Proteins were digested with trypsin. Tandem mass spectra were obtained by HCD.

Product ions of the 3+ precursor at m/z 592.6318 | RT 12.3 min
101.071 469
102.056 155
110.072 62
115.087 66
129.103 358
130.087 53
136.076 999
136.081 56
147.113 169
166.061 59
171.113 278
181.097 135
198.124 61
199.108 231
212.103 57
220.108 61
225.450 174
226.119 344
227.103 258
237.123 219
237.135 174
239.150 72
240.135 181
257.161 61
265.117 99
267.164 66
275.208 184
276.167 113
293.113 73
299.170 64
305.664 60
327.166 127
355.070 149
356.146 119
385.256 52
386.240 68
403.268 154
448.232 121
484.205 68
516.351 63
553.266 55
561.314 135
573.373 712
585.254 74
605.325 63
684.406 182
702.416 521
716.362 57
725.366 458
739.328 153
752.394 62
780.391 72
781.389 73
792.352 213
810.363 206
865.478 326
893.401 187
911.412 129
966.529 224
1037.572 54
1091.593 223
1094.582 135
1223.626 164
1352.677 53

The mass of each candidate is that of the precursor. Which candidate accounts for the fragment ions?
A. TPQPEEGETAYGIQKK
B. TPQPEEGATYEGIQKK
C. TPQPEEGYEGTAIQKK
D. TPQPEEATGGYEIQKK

B
Matching the b and y ions to the spectrum gives 14 for A, 19 for B, 13 for C and 13 for D.

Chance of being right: 0.98
Marked peaks: Imm-Y (136.076), y5 (573.373), y6 (702.416), Imm-Q (101.071), y13++ (725.366), y1-H2O (129.103), int(PQ) (226.119), y7 (865.478), a2 (171.113), int(PE) (227.103), b2 (199.108), y8 (966.529), int(TY-CO) (237.123), b8-H2O (792.352), b8 (810.363), b9-H2O (893.401), y2 (275.208), y6-H2O (684.406), y1 (147.113), y11 (1223.626), Imm-E (102.056), y3 (403.268), b7 (739.328), y10 (1094.582), b2-H2O (181.097), b9 (911.412), b3 (327.166), int(PEE) (356.146), int(TY) (265.117), int(PEEGAT) (585.254), int(YE) (293.113), y14-H2O++ (780.391), y3-NH3 (386.240), int(QPEE) (484.205), a3 (299.170), y4 (516.351), int(PQ-CO) (198.124), int(QK) (257.161), y13-H2O++ (716.362), b5 (553.266), y9 (1037.572), y12 (1352.677), y1-NH3 (130.087), y3-H2O (385.256)